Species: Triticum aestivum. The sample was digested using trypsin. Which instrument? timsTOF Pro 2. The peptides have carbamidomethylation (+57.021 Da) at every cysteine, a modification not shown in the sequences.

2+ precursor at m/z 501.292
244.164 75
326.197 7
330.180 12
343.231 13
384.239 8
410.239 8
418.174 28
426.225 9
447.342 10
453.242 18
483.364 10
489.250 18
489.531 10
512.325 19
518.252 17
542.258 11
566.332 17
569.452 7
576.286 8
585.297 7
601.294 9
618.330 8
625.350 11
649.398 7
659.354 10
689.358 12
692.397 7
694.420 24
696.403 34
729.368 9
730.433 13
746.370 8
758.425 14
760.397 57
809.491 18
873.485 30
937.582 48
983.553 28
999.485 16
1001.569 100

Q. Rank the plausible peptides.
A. {"KLAAQM[+15.9949]VPK": 0.99}

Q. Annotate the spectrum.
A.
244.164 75 y2
326.197 7 ?
330.180 12 b6++
343.231 13 y3
384.239 8 ?
410.239 8 ?
418.174 28 internal AAQM[+15.9949]
426.225 9 ?
447.342 10 ?
453.242 18 ?
483.364 10 ?
489.250 18 ?
489.531 10 ?
512.325 19 b5
518.252 17 ?
542.258 11 ?
566.332 17 ?
569.452 7 ?
576.286 8 ?
585.297 7 ?
601.294 9 y5-NH3
618.330 8 y5
625.350 11 ?
649.398 7 ?
659.354 10 b6
689.358 12 y6
692.397 7 ?
694.420 24 b7-CH4SO
696.403 34 y7-CH4SO
729.368 9 ?
730.433 13 ?
746.370 8 ?
758.425 14 b7
760.397 57 y7
809.491 18 y8-CH4SO
873.485 30 y8
937.582 48 ?
983.553 28 ?
999.485 16 ?
1001.569 100 ?

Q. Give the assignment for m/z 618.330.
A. m/z 618.330 is due to y5, that is, the last 5 residues (QMVPK), charge 1+.